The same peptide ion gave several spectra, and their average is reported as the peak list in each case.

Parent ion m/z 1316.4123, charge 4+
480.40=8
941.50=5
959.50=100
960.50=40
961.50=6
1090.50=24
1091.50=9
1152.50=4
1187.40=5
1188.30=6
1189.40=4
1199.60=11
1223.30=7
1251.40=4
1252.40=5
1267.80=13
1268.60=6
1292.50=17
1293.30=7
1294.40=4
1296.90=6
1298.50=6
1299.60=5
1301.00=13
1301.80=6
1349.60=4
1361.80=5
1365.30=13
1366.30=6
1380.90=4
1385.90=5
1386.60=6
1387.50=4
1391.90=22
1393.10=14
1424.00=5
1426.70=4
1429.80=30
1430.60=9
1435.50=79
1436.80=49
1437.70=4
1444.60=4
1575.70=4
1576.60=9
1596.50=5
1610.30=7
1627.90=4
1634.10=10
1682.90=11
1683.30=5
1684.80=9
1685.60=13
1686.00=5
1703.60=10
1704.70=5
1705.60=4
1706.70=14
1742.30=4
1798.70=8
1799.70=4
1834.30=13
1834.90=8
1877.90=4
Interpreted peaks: 480.40 -> y9^2 | 941.50 -> y9-18 | 959.50 -> y9 | 960.50 -> y9 13C | 1090.50 -> y10 | 1091.50 -> y10 13C | 1199.60 -> b32^3 | 1267.80 -> y23^2 | 1301.00 -> b23^2 | 1349.60 -> y12 | 1365.30 -> b24^2 | 1391.90 -> b37^3 | 1435.50 -> b38^3 | 1576.60 -> b42^3 | 1682.90 -> b45^3 | 1798.70 -> b32^2 | 1834.30 -> b33^2
Top candidate: IVAIGTSDLDKTQLEQLYQWAQVKPNSNQVNLASC[+57.0215]C[+57.0215]VMPPDLTAFAK (confidence 0.90)
Elemental formula: C231H369N61O73S3 | Calculated mass: 5261.6199 Da | Matched intensity: 51% | From protein: Glutamate--cysteine ligase regulatory subunit (Gclm, P48508) | Residues: 159-205 | Taxon: Rattus norvegicus | Order not shown by the fragments: I1-V23, P25-L32, S34-C35, C36-V37, P39-L42, T43-F45, A46-K47

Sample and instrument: Organism(s): Rattus norvegicus. Fragmented by CID. The fragment scans are low resolution (about ±0.5 m/z).